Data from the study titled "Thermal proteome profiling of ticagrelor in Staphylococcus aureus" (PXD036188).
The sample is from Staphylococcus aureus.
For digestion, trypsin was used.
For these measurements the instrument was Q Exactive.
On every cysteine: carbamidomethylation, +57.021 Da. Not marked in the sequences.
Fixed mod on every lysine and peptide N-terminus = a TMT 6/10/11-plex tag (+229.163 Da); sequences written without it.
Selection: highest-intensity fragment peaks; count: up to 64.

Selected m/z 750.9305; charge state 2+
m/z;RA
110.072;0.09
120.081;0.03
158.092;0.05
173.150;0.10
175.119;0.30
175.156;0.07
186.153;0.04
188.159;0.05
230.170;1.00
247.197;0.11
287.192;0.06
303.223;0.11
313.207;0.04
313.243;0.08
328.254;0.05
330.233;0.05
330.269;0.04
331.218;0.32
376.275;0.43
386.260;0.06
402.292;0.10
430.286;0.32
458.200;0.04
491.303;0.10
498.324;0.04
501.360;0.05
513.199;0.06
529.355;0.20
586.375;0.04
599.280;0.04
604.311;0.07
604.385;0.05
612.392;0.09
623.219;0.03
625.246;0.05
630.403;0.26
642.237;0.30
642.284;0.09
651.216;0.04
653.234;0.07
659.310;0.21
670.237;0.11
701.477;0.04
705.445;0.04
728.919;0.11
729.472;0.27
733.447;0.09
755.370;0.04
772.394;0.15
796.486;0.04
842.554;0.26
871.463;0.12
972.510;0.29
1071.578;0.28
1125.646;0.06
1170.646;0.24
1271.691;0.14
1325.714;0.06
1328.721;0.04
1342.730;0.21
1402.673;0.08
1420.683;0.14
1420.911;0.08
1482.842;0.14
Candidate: TVVTVLPSNGER, probability 0.99
Mods: only the fixed ones; Formula: C62[13C]4H114N17[15N]O21; Theoretical neutral mass: 1499.8510 Da; Mass error: -3.1 ppm; Intensity explained: 58%; Bonds covered: 7 of 11; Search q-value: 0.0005; Protein: Cysteine synthase (cysK, P63870); Position in protein: 288-299; Protein's organism: Staphylococcus aureus; Measured neutral mass: 1499.846 Da; Order not fixed by the main ion series: P7-E11
Peak labels: y1-NH3 = 158.092; y1 = 175.119; cleaved tag = 230.170; a1 = 303.223; b1 = 331.218; a2 = 402.292; b2 = 430.286; y4-NH3 = 458.200; a3 = 501.360; b3 = 529.355; b4-H2O = 612.392; b4 = 630.403; y6-NH3 = 642.284; y6 = 659.310; a5 = 701.477; b5 = 729.472; y7-NH3 = 755.370; y7 = 772.394; b6 = 842.554; y8 = 871.463; y9 = 972.510; y10 = 1071.578; y11 = 1170.646